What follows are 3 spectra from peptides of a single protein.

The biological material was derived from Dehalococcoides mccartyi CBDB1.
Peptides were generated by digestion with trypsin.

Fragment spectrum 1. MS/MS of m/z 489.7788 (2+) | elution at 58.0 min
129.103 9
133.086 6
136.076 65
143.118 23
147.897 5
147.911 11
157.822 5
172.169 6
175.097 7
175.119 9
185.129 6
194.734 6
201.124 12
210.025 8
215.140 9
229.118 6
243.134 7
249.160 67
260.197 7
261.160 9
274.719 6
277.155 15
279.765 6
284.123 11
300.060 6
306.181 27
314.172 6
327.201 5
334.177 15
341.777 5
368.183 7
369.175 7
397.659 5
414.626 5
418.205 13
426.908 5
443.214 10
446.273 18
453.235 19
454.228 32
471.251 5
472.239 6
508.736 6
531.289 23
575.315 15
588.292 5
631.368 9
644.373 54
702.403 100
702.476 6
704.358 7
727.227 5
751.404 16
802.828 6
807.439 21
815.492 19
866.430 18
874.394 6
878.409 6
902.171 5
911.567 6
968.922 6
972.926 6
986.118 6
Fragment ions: y2 at 260.197 | y5 at 631.368 | y6 at 702.403 | y7 at 815.492 | b2 at 277.155 | y1-H2O at 129.103 | a2 at 249.160 | internal ALE at 314.172 | internal ALEE at 443.214 | imm Y at 136.076
Leading candidate: YLALEEIK
Certainty: high
Also possible: nothing close

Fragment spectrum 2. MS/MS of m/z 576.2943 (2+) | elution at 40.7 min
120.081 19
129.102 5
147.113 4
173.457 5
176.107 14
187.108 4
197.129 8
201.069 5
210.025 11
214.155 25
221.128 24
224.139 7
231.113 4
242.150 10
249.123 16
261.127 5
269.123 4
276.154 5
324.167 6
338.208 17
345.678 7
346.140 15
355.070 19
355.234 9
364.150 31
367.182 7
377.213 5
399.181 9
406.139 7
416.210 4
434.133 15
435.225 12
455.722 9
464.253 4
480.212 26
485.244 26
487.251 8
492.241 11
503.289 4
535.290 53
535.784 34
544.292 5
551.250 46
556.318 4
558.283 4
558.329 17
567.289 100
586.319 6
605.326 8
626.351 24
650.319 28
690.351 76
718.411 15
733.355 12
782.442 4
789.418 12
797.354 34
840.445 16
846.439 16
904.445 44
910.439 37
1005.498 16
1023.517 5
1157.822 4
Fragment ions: y1 at 147.113 | y2 at 276.154 | y4 at 480.212 | y5 at 551.250 | y6 at 650.319 | y7 at 797.354 | y7^2 at 399.181 | y8 at 910.439 | y8^2 at 455.722 | y9 at 1023.517 | b2 at 242.150 | b3 at 355.234 | y1-H2O at 129.102 | y5-CH4SO at 487.251 | y6-CH4SO at 586.319 | y7-CH4SO at 733.355 | y7-CH4SO^2 at 367.182 | y8-CH4SO at 846.439 | b2-H2O at 224.139 | b3-NH3 at 338.208 | b4-NH3 at 485.244 | a2 at 214.155 | precursor-CH4SO^2 at 544.292 | precursor-H2O^2 at 567.289
Leading candidate: QLLM(ox)VAGM(ox)EK
Certainty: very high
Also possible: nothing close
Probable co-eluting peptide: FTDVPEM(ox)GIK (2+), giving b2 at 249.123 | b3 at 364.150 | y4 at 464.253 | y6 at 690.351 | y7 at 789.418 | y8 at 904.445 | y9 at 1005.498

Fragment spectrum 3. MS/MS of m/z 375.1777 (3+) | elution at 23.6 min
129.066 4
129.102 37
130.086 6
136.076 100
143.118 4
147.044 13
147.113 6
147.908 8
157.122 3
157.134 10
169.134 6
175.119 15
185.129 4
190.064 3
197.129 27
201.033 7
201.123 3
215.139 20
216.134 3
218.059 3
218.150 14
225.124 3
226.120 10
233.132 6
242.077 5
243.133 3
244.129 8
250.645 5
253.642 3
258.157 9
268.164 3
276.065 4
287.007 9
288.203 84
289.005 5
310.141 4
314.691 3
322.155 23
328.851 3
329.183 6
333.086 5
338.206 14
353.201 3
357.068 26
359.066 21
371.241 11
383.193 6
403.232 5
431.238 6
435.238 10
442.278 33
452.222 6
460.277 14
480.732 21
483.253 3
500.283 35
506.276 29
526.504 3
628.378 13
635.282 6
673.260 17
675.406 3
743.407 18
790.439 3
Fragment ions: y1 at 175.119 | y2 at 288.203 | y3 at 403.232 | y4 at 500.283 | y4^2 at 250.645 | y5 at 628.378 | y5^2 at 314.691 | y6 at 743.407 | y7^2 at 452.222 | y8^2 at 480.732 | y4-NH3 at 483.253 | internal GC(cam)D at 333.086 | imm Y at 136.076
Leading candidate: YGC(cam)DKPDLR
Certainty: very high
Also possible: nothing close

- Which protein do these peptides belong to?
  Aspartate--tRNA(Asp/Asn) ligase (aspS, Q3ZX84).

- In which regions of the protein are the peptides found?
  QLLMVAGMEK (202-211), YGCDKPDLR (284-292), YLALEEIK (380-387).

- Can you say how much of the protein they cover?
  Out of 598 residues, 27; that is 5%.